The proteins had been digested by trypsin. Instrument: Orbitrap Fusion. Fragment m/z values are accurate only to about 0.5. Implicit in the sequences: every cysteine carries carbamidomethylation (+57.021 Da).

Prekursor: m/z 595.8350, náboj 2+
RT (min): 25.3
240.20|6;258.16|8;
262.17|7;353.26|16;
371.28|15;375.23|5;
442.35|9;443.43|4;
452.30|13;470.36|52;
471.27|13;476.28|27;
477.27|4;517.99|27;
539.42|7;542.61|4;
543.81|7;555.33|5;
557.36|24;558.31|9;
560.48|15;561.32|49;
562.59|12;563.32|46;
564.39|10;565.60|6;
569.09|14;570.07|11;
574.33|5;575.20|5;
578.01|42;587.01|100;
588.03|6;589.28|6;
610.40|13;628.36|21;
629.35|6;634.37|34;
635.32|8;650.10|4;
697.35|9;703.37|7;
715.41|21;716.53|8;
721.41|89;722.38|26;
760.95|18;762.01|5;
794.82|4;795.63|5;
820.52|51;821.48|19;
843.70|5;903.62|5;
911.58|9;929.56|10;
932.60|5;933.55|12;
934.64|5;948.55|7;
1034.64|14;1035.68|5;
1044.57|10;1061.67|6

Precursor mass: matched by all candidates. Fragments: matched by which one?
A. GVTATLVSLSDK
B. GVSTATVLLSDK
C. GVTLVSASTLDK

C, peptide GVTLVSASTLDK.

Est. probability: 0.99
Fragment matches:
* 587.01 = precursor-H2O^2
* 721.41 = y7
* 470.36 = b5
* 820.52 = y8
* 563.32 = y5
* 634.37 = y6
* 476.28 = y4
* 517.99 = y10^2
* 722.38 = y7 iso1
* 557.36 = b6
* 628.36 = b7
* 715.41 = b8
* 821.48 = y8 iso1
* 353.26 = b4-H2O
* 371.28 = b4
* 1034.64 = y10
* 471.27 = b5 iso1
* 452.30 = b5-H2O
* 610.40 = b7-H2O
* 933.55 = y9
* 564.39 = y5 iso1
* 929.56 = b10
* 1044.57 = b11
* 558.31 = b6 iso1
* 697.35 = b8-H2O
* 911.58 = b10-H2O
* 442.35 = a5
* 258.16 = b3
* 635.32 = y6 iso1
* 716.53 = b8 iso1
* 262.17 = y2
* 539.42 = b6-H2O
* 703.37 = y7-H2O
* 240.20 = b3-H2O
* 629.35 = b7 iso1
* 375.23 = y3
* 1035.68 = y10 iso1
* 934.64 = y9 iso1
* 477.27 = y4 iso1